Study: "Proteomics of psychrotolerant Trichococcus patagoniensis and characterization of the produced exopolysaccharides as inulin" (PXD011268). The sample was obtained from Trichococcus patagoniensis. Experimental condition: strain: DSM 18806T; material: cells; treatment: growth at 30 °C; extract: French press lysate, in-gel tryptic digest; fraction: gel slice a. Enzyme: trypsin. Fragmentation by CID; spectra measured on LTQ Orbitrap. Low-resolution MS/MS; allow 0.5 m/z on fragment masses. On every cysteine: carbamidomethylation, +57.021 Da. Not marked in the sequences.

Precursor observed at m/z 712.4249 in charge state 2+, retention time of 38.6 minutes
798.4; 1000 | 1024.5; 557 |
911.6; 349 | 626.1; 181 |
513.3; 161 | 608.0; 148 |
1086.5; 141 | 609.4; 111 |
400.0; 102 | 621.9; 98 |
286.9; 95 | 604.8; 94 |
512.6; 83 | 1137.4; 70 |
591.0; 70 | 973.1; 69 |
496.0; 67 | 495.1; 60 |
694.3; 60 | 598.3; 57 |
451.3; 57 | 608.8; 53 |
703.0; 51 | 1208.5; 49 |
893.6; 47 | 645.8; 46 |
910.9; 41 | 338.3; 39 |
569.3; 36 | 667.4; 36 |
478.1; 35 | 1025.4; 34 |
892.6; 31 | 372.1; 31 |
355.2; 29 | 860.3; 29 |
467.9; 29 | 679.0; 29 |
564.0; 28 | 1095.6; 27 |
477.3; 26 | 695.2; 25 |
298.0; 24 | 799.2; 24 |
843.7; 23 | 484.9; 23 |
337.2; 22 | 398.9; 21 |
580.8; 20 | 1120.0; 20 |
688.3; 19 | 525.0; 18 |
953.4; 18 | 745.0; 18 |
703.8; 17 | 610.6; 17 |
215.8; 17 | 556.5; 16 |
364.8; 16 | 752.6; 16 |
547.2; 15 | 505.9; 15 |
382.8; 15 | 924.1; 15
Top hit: TNAILLPHIIRY, 99%
PTMs: none | Formula: C67H110N18O16 | Error: +0.4 ppm | Intensity explained: 74% | Bonds covered: 9 of 11 | Source protein: Aldehyde-alcohol dehydrogenase (C8U37_1337, A0A2T5I843) | Residues: 746-757 | Peptide ends: one end was not made by the enzyme
Annotated peaks:
m/z 451.3: y3
m/z 564.0: y4
m/z 798.4: y6
m/z 911.6: y7
m/z 1024.5: y8
m/z 512.6: y8++
m/z 1137.4: y9
m/z 569.3: y9++
m/z 1208.5: y10
m/z 604.8: y10++
m/z 286.9: b3
m/z 400.0: b4
m/z 513.3: b5
m/z 626.1: b6
m/z 860.3: b8
m/z 1086.5: b10
m/z 621.9: b11++
m/z 495.1: b5-H2O
m/z 496.0: b5-NH3
m/z 608.0: b6-H2O
m/z 372.1: a4
m/z 598.3: a6
m/z 1025.4: y8 M+1